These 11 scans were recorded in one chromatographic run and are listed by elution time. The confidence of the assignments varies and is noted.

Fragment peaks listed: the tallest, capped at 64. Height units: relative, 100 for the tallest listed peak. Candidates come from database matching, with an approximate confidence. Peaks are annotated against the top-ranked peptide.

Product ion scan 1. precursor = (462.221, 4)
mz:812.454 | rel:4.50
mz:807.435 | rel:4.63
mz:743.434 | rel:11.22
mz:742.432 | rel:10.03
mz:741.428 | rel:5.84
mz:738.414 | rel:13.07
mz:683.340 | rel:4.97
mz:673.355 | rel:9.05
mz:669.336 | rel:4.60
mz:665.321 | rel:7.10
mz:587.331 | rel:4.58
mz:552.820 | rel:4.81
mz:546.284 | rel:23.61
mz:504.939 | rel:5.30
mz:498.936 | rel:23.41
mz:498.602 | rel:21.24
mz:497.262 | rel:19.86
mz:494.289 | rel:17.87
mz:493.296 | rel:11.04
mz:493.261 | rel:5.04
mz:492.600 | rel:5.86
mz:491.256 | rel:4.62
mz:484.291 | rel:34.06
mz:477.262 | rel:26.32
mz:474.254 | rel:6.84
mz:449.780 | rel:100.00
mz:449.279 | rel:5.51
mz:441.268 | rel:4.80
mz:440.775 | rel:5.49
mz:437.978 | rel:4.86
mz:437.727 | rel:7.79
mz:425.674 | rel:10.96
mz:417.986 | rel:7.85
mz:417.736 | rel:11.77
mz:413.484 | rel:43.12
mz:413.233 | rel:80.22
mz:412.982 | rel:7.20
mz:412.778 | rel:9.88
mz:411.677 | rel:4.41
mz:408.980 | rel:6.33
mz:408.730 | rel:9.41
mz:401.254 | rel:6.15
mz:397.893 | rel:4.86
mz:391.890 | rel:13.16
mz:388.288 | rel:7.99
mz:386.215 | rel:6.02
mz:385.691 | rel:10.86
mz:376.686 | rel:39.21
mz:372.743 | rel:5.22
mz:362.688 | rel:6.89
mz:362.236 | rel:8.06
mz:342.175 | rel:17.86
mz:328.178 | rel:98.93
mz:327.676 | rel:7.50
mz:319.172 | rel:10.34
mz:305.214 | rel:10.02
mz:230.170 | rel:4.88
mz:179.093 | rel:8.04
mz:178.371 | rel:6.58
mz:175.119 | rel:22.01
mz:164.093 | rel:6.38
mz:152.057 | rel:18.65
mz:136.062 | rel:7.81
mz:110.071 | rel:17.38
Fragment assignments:
449.780: y5^2+
484.291: y6-H3PO4^2+
477.262: b2
546.284: b3-H3PO4
175.119: y1
342.175: b4-H3PO4^2+
110.071: immonium H
425.674: b5-H3PO4^2+
305.214: intact tag
362.236: b1
437.727: prec-H3PO4^4+
401.254: y4^2+
372.743: y3^2+
683.340: b4-H3PO4
437.978: prec-H3PO4^4+ iso1
552.820: y7-H3PO4^2+
441.268: y5-NH3^2+
First choice: [TMTpro]-GDS[Phospho]HS[Phospho]PGHK[TMTpro]R
How sure: firm
Could also be: nothing close
Species: Mus musculus; Measured neutral mass: 1844.855 Da

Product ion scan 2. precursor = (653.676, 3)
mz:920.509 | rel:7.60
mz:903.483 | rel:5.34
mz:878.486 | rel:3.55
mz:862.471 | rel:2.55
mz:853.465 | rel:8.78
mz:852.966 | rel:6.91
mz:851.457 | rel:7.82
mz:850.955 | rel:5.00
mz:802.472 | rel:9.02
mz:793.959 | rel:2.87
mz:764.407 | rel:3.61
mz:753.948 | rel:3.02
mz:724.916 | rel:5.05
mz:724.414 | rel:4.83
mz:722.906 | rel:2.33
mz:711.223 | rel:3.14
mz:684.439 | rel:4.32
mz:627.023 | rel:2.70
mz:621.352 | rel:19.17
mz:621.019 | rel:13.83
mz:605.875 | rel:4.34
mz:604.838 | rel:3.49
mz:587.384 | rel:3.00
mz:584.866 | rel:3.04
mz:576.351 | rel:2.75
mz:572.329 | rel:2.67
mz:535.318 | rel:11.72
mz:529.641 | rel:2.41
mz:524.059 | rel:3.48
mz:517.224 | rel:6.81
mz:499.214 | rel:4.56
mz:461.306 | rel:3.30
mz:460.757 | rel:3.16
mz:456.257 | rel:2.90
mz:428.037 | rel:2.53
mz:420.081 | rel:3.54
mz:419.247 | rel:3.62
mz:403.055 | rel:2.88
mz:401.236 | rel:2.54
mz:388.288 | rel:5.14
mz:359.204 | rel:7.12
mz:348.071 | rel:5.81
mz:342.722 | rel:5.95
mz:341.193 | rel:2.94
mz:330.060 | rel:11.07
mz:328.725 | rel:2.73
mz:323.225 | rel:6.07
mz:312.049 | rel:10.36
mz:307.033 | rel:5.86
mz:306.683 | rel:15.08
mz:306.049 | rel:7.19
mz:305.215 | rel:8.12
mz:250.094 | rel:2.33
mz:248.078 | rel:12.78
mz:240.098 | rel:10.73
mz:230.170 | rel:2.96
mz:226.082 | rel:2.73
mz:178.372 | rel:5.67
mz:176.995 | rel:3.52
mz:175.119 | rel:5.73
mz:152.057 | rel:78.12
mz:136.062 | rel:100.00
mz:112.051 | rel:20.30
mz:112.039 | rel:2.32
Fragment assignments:
621.352: prec-H3PO4^3+ iso1
306.683: y5^2+
621.019: prec-H3PO4^3+
240.098: b2-H2O
802.472: y13-H3PO4^2+
305.215: intact tag
851.457: y13^2+
920.509: y9-H3PO4
359.204: y3
175.119: y1
460.757: y9-H3PO4^2+
753.948: y12-H3PO4^2+
341.193: y3-H2O
First choice: [Acetyl]-SQPGPK[TMTpro]PAAS[Phospho]PRPSR
How sure: good
Could also be: nothing close
Species: Mus musculus; Measured neutral mass: 1958.006 Da

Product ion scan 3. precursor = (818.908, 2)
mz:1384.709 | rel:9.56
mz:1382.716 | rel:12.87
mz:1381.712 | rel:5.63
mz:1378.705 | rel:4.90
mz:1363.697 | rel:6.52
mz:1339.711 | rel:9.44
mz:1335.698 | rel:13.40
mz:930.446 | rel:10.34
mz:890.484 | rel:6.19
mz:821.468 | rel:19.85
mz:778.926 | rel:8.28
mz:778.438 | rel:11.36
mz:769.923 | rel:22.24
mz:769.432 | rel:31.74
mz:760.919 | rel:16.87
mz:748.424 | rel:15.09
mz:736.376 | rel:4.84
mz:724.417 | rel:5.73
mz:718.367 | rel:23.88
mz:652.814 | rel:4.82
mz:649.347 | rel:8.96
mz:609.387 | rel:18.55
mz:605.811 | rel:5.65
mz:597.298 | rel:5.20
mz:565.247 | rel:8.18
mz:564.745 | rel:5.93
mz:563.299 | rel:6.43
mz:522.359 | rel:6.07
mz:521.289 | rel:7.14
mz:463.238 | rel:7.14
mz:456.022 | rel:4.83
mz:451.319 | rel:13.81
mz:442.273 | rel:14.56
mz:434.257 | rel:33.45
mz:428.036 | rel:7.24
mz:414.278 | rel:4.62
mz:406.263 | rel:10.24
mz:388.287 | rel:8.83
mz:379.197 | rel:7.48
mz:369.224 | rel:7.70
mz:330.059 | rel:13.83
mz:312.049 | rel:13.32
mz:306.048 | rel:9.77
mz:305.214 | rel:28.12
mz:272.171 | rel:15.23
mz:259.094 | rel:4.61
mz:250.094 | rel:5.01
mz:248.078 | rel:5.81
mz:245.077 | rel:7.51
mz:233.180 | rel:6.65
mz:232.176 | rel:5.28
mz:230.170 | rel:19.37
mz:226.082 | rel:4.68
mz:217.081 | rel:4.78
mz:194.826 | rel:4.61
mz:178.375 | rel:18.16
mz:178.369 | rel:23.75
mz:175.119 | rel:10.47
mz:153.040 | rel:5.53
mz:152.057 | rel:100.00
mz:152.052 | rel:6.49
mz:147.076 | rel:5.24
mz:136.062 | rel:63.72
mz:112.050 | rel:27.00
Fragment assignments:
434.257: b1
305.214: intact tag
718.367: b4-H3PO4
769.923: prec-H3PO4^2+
821.468: y5
609.387: y3
451.319: y1
930.446: b6-H3PO4
406.263: a1
649.347: b3
521.289: b2
890.484: y6-H3PO4
522.359: y2
724.417: y4
First choice: [TMTpro]-ESQS[Phospho]PDSAK[TMTpro]
How sure: firm
Could also be: nothing close
Measured neutral mass: 1635.801 Da

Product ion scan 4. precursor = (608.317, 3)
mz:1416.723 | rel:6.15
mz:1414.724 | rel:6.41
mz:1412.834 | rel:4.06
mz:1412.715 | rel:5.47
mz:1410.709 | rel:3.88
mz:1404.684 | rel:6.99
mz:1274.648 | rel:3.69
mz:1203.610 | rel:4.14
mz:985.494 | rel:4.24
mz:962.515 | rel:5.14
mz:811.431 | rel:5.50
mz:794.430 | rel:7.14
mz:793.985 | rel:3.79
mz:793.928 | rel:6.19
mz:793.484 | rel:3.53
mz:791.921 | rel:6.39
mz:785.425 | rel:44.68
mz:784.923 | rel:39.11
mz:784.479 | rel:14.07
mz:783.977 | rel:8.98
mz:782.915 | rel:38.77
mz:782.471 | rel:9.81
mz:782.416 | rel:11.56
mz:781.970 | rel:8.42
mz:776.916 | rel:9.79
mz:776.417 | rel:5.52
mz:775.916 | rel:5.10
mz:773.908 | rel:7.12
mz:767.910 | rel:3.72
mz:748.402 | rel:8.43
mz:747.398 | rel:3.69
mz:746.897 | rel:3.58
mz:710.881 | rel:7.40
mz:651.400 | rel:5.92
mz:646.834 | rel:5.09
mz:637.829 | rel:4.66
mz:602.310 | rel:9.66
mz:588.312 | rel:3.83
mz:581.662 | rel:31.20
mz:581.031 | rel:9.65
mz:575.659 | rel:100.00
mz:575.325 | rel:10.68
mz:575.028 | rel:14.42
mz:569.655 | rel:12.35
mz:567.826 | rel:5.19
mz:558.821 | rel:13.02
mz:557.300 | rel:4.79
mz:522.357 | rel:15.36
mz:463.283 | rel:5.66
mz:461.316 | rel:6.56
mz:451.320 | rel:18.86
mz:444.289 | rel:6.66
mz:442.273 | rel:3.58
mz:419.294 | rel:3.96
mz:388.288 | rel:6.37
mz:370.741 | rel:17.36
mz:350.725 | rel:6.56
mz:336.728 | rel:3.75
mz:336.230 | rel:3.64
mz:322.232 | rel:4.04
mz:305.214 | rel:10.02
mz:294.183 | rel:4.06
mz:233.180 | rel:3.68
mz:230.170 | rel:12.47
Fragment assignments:
575.659: prec-H3PO4^3+
451.320: y1
370.741: b4-H3PO4^2+
522.357: y2
305.214: intact tag
602.310: prec-H2O^3+
461.316: b1
651.400: y3
811.431: y4
637.829: b9-H3PO4^2+
985.494: y6
1203.610: b8-H3PO4
1274.648: b9-H3PO4
336.230: b3^2+
First choice: [TMTpro]-RPLS[Phospho]SSC[Carbamidomethyl]EAK[TMTpro]
How sure: firm
Could also be: nothing close
Species: Mus musculus; Measured neutral mass: 1821.929 Da

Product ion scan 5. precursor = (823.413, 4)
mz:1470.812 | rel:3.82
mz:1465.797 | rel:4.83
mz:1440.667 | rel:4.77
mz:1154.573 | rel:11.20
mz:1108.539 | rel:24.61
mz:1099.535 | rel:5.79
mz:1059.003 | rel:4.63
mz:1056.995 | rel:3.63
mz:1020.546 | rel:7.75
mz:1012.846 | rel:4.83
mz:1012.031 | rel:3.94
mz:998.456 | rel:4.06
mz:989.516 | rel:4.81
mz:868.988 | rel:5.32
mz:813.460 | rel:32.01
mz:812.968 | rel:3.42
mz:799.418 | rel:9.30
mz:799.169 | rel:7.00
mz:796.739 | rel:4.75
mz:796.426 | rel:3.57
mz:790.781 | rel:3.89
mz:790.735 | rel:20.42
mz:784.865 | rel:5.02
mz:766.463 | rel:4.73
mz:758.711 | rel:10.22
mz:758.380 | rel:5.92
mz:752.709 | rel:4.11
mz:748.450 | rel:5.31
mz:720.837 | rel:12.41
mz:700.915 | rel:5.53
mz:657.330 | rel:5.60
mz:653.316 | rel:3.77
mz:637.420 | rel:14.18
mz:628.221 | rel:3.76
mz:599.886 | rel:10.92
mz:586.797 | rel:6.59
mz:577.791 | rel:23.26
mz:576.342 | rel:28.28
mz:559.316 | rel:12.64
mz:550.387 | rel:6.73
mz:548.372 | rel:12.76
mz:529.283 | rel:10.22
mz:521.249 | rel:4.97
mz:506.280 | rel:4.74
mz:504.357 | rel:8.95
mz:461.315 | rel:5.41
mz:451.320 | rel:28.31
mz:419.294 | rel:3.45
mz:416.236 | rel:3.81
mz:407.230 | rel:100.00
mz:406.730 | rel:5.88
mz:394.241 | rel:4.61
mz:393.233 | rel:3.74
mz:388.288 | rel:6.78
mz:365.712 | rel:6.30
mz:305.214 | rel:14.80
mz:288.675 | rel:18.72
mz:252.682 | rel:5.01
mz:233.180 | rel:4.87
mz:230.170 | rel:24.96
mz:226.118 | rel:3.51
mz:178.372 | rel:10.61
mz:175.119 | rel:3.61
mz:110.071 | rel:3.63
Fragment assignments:
407.230: b5-H2O^2+
813.460: b5-H2O
451.320: y1
576.342: b2
1108.539: y14-H2O^2+
577.791: b8-NH3^2+
288.675: b2^2+
305.214: intact tag
637.420: y3
559.316: b2-NH3
720.837: b11-NH3^2+
1154.573: b8-NH3
599.886: y5^2+
529.283: b7^2+
550.387: y2
365.712: b4^2+
461.315: b1
748.450: y4-H2O
784.865: b12-NH3^2+
1440.667: b11-NH3
766.463: y4
416.236: b5^2+
226.118: QP internal
First choice: [TMTpro]-RDPGTPENGNDQPQS[Phospho]DK[TMTpro]ESVK[TMTpro]
How sure: fair
Could also be: [TMTpro]-RDPGT[Phospho]PENGNDQPQSDK[TMTpro]ESVK[TMTpro] (speculative)
Localization is not certain.
Species: Mus musculus; Measured neutral mass: 3289.623 Da

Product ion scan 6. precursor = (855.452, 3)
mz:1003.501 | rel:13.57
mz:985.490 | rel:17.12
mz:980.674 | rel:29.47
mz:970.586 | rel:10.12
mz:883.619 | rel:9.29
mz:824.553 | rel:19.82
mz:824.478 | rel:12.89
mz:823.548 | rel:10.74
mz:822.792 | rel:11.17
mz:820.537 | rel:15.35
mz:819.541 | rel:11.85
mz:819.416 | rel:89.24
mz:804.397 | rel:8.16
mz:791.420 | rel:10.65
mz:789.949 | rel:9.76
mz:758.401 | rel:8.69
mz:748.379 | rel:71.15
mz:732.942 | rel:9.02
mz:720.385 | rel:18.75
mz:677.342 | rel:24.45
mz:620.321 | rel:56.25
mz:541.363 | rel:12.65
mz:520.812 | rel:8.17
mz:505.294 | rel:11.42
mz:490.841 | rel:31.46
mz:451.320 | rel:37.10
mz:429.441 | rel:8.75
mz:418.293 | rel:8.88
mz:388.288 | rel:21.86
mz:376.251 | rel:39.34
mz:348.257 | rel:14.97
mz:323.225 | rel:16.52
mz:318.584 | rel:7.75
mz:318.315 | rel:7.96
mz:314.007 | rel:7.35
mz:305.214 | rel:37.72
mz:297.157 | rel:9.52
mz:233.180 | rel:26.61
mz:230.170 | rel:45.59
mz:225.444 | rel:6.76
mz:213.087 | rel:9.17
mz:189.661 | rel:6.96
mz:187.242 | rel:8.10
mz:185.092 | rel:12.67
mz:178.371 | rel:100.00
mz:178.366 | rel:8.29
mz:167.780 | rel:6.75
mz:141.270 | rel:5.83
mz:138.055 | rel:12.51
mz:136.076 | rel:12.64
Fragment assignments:
819.416: b6
748.379: b5
620.321: b3
376.251: b1
305.214: intact tag
451.320: y1
490.841: y3^2+
980.674: y3
677.342: b4
720.385: a5
985.490: b8-H2O
348.257: a1
1003.501: b8
824.478: y10-H3PO4^2+
185.092: PS internal
541.363: y4^2+
505.294: b2
822.792: prec-H3PO4^3+
791.420: a6
297.157: GAAP internal
883.619: y2
First choice: [TMTpro]-AEDGAAPSPS[Phospho]SETPK[TMTpro]K[TMTpro]
How sure: tentative
Could also be: [TMTpro]-AEDGAAPSPSS[Phospho]ETPK[TMTpro]K[TMTpro] (speculative); [TMTpro]-AEDGAAPSPSSET[Phospho]PK[TMTpro]K[TMTpro] (speculative); [TMTpro]-AEDGAAPS[Phospho]PSSETPK[TMTpro]K[TMTpro] (speculative)
Localization is not certain.
Species: Mus musculus; Measured neutral mass: 2563.334 Da

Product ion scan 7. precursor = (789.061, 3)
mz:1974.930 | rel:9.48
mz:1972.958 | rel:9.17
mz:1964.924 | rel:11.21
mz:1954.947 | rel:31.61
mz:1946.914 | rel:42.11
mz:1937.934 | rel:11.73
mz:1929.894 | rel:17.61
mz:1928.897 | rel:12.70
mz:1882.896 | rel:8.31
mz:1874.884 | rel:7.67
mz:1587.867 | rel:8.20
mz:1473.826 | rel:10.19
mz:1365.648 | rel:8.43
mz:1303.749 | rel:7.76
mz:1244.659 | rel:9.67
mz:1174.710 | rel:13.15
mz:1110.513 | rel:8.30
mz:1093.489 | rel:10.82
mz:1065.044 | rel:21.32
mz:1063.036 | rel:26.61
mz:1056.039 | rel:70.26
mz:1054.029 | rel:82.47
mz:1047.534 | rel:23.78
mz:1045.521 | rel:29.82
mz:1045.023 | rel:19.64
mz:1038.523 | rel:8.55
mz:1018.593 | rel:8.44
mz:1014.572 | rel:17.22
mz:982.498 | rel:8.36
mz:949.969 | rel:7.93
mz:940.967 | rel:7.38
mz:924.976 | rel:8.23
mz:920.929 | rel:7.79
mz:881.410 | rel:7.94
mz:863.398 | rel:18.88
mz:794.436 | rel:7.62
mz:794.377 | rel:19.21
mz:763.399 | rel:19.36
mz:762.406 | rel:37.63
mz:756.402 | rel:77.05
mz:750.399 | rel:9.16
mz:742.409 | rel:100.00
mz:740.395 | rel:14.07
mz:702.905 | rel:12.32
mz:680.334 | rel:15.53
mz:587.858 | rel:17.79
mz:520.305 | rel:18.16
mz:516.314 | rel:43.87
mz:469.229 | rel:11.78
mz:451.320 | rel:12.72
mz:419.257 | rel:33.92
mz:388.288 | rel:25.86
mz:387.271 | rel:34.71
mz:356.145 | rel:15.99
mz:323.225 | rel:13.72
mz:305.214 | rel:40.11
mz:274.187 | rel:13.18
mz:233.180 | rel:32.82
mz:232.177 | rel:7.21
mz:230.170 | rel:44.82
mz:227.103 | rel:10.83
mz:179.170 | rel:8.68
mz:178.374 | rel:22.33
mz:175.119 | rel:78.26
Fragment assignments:
742.409: y6
175.119: y1
756.402: prec-H3PO4^3+
516.314: y4
1946.914: y13
305.214: intact tag
387.271: y3
419.257: b1
763.399: b8-H3PO4^2+
794.377: b4
863.398: b5-H3PO4
520.305: b2
587.858: y7^2+
1929.894: y13-NH3
356.145: PEE internal
680.334: b3
274.187: y2
1174.710: y7
1928.897: y13-H2O
702.905: y9^2+
469.229: PEEL internal
227.103: PE internal
1093.489: b7-H3PO4
1473.826: y10-H3PO4
924.976: y13-H3PO4^2+
1587.867: y11-H3PO4
1303.749: y8
794.436: y11-H3PO4^2+
940.967: b11-H3PO4^2+
First choice: [TMTpro]-NTC[Carbamidomethyl]NS[Phospho]TEK[TMTpro]PEELVR
How sure: fair
Could also be: [TMTpro]-NTC[Carbamidomethyl]NST[Phospho]EK[TMTpro]PEELVR (speculative)
Localization is not certain.
Species: Mus musculus; Measured neutral mass: 2364.161 Da

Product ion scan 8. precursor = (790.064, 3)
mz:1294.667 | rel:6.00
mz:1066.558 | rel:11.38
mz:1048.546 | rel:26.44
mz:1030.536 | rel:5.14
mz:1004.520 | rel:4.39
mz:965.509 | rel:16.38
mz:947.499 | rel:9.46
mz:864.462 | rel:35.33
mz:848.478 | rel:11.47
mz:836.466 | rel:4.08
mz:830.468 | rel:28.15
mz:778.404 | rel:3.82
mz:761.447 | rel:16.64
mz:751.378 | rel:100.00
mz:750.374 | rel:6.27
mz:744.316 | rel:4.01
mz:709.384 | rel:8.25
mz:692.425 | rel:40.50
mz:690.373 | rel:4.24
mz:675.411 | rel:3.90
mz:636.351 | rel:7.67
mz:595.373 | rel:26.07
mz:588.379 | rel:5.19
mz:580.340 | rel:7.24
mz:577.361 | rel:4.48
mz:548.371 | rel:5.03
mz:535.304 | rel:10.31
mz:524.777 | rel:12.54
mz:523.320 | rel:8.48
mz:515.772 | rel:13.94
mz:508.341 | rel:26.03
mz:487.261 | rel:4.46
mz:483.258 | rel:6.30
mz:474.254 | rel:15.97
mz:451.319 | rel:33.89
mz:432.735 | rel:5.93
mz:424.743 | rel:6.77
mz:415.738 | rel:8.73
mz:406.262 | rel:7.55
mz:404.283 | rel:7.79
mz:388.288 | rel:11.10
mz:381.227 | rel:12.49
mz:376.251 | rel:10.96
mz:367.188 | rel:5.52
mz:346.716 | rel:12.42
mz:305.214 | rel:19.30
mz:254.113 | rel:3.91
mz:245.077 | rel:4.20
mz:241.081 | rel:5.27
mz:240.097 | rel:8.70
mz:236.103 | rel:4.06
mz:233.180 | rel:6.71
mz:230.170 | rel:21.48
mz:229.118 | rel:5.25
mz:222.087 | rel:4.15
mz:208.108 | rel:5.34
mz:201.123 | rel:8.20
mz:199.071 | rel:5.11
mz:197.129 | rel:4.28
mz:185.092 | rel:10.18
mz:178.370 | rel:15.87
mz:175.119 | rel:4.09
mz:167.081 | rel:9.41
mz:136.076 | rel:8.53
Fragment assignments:
751.378: b4
692.425: y4
864.462: b5
451.319: y1
1048.546: b7-H2O
595.373: y3
508.341: y2
305.214: intact tag
761.447: y5-H3PO4
965.509: b6
381.227: y5-H3PO4^2+
346.716: y4^2+
848.478: y6-H3PO4
1066.558: b7
535.304: b2
185.092: PS internal
947.499: b6-H2O
167.081: PS-H2O internal
201.123: TV internal
636.351: b3
406.262: b1
424.743: y6-H3PO4^2+
1294.667: b9
229.118: DI internal
577.361: y3-H2O
836.466: a5
First choice: [TMTpro]-TETDITTVEQSS[Phospho]PSGK[TMTpro]
How sure: firm
Could also be: nothing close
Species: Mus musculus; Measured neutral mass: 2367.170 Da

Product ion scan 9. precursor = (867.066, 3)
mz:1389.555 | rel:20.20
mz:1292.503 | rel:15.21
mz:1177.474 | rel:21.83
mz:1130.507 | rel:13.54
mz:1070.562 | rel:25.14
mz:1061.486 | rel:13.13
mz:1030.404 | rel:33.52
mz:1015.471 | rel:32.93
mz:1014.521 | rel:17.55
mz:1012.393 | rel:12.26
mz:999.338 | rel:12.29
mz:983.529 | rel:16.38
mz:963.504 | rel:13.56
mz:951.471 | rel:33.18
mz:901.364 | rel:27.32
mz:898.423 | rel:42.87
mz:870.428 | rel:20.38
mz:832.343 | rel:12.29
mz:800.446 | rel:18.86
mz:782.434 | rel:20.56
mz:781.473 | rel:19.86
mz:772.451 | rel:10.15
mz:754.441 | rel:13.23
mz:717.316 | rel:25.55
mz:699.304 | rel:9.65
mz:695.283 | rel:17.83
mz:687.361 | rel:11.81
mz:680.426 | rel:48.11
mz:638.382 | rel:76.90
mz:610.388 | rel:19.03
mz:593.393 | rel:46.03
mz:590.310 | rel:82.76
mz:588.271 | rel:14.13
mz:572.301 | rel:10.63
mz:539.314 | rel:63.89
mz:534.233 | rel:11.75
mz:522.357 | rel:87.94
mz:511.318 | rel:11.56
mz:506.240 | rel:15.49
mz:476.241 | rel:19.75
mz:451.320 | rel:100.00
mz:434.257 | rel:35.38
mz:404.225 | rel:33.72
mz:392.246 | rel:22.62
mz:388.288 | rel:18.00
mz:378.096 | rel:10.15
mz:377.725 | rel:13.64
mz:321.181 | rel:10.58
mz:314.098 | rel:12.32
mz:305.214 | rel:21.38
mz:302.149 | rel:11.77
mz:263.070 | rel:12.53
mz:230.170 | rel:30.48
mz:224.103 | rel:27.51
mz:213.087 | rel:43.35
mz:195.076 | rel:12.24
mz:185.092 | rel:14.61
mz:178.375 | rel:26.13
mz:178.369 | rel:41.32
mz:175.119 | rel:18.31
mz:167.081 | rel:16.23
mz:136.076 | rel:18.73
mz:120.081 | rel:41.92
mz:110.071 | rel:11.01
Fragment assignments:
451.320: y1
522.357: y2
590.310: b3-H3PO4
680.426: y4
593.393: y3
898.423: b5
120.081: immonium F
434.257: b1
1070.562: y8
305.214: intact tag
870.428: a5
781.473: y5
800.446: b5-H3PO4
136.076: immonium Y
695.283: PLYS[Phospho]PG internal
983.529: y7
963.504: b6-H3PO4
1130.507: b7-H3PO4
1061.486: b6
687.361: b4-H3PO4
302.149: PGF internal
First choice: [TMTpro]-ESS[Phospho]PLYS[Phospho]PGFSDSTSAAK[TMTpro]
How sure: good
Could also be: [TMTpro]-ES[Phospho]SPLYS[Phospho]PGFSDSTSAAK[TMTpro] (speculative)
Localization is not certain.
Species: Mus musculus; Measured neutral mass: 2598.176 Da

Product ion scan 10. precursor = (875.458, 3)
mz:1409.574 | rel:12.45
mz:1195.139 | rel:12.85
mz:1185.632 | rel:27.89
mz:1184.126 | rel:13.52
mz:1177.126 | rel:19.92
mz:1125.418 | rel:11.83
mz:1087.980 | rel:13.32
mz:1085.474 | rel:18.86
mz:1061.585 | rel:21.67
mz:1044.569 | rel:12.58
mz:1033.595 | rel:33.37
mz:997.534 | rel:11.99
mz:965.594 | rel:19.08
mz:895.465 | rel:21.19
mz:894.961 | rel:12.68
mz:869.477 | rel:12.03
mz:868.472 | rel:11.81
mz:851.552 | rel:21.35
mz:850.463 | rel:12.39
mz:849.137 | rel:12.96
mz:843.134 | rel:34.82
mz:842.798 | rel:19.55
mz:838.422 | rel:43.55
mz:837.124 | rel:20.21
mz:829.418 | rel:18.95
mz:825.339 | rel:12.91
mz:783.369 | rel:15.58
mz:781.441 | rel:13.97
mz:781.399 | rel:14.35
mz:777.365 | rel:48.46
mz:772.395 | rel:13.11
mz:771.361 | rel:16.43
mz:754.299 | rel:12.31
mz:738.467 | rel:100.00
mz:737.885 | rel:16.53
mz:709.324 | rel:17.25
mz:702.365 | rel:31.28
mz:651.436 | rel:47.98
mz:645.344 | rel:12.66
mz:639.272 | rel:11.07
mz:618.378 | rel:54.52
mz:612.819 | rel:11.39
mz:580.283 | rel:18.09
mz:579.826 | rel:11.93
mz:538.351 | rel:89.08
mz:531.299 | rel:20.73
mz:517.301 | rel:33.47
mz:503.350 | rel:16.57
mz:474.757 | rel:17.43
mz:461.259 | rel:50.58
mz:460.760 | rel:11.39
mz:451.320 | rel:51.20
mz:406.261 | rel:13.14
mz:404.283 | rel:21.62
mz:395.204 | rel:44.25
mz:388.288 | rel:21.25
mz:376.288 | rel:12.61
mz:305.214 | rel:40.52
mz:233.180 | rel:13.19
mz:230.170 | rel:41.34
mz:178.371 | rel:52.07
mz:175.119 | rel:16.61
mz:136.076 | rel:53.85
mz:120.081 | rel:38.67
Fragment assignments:
738.467: y4
538.351: y2
451.320: y1
651.436: y3
838.422: b13-H3PO4^2+
305.214: intact tag
843.134: prec-H3PO4^3+ iso1
702.365: b10-H3PO4^2+
1061.585: b7-H3PO4
851.552: y5
895.465: b14-H3PO4^2+ iso1
531.299: b7-H3PO4^2+
842.798: prec-H3PO4^3+
965.594: y6
580.283: b7^2+
474.757: b6-H3PO4^2+
737.885: b11-H3PO4^2+
781.399: b12-H3PO4^2+
406.261: b1
894.961: b14-H3PO4^2+
645.344: b9-H3PO4^2+
579.826: b8-H3PO4^2+
First choice: [TMTpro]-TSSRET[Phospho]IPMNASNLSLSK[TMTpro]
How sure: tentative
Could also be: [TMTpro]-TS[Phospho]SRETIPMNASNLSLSK[TMTpro] (speculative); [TMTpro]-TSS[Phospho]RETIPMNASNLSLSK[TMTpro] (speculative)
Localization is not certain.
Species: Mus musculus; Measured neutral mass: 2623.352 Da

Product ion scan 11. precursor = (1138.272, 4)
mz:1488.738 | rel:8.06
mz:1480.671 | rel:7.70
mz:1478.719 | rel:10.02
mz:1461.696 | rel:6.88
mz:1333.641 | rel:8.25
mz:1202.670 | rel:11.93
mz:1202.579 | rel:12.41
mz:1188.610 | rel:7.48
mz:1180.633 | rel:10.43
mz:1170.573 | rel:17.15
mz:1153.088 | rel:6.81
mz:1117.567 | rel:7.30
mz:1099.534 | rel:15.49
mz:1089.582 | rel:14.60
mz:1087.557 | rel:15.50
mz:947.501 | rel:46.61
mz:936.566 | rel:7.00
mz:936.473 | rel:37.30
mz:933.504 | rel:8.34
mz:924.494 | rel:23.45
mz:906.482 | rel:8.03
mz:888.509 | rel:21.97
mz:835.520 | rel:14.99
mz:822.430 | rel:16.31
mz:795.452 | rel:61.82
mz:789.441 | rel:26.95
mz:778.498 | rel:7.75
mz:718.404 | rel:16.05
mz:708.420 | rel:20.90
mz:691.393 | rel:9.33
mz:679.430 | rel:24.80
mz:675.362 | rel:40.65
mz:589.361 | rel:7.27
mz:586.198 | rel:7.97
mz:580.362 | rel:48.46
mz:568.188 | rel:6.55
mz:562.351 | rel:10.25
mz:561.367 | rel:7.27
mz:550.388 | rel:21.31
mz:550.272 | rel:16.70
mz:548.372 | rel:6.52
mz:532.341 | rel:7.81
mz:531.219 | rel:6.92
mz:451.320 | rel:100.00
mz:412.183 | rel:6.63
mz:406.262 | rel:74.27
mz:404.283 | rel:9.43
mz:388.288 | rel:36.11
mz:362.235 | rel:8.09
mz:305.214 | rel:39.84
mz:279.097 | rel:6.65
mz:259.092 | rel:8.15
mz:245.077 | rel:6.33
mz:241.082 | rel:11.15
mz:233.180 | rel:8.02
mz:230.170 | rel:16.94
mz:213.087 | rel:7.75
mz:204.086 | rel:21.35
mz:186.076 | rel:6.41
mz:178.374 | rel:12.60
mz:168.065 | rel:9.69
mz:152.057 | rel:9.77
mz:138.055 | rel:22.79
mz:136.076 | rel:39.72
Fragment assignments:
451.320: y1
406.262: b1
795.452: y4
580.362: y2
947.501: b11^2+
675.362: b4
305.214: intact tag
136.076: immonium Y
936.473: b6
924.494: y5
708.420: y3
1170.573: b8
822.430: b5
1087.557: y6
1099.534: b7
1202.579: y7
241.082: EE-H2O internal
562.351: y2-H2O
691.393: y3-NH3
1333.641: b9
259.092: EE internal
906.482: y5-H2O
586.198: PDEED internal
532.341: a3
213.087: PD internal
1480.671: y9
1188.610: b16^2+
1117.567: b14^2+
561.367: QK[TMTpro] internal
531.219: PGDFN internal
1461.696: b10
1153.088: b15^2+
279.097: DY internal
412.183: PENA internal
245.077: DE internal
First choice: [TMTpro]-TPGDFNYAYQK[TMTpro]PENAAGS[Phospho]PDEEDYDYESQEK[TMTpro]
How sure: firm
Could also be: nothing close
Species: Mus musculus; Measured neutral mass: 4549.059 Da

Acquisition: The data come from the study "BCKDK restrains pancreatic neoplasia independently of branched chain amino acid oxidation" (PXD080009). Organism(s): Mus musculus. Experimental condition: material: pancreas tissue; extract: phosphopeptide enrichment (Fe-NTA). Enzyme used for proteolysis: trypsin. The instrument was Orbitrap Fusion Lumos, and the fragmentation method was HCD.